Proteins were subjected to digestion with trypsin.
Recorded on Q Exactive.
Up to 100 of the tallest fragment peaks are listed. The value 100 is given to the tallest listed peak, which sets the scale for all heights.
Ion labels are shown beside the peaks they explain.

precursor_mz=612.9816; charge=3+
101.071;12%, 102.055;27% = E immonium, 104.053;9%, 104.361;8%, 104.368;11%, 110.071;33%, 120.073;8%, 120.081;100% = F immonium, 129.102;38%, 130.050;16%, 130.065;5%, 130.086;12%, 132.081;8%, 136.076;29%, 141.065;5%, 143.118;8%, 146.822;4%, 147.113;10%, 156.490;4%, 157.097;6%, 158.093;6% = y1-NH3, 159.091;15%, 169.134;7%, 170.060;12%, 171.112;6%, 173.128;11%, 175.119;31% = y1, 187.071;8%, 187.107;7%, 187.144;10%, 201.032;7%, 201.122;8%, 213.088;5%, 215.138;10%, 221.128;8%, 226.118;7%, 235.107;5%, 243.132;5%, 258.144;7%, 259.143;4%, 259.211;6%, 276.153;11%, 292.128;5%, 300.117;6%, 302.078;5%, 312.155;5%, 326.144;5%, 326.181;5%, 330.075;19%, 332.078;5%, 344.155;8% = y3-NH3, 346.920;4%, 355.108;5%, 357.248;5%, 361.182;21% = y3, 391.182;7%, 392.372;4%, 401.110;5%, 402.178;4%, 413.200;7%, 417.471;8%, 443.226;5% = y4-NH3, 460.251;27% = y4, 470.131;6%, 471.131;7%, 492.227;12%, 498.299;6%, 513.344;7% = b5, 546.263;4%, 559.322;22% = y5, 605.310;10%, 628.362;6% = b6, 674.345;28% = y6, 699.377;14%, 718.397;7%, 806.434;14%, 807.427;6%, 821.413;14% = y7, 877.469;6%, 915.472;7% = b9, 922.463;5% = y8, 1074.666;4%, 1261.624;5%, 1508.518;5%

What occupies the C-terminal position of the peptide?
Arginine, i.e. R.

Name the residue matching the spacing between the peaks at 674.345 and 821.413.
Subtraction gives 147.068, which matches the residue mass of phenylalanine (F) (147.068).

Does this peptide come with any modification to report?
Modifications to report: none.

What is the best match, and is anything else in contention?
KTLGIDGTETFDVVGER
Estimated confidence: 0.99

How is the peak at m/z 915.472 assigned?
m/z 915.472 = b9; the first 9 residues (KTLGIDGTE), charge 1+.

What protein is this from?
aconitate hydratase (acnD, A0ABR4RIT8), residues 793 to 809.

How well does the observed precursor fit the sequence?
The computed m/z is 612.9828; the error is therefore -1.9 ppm.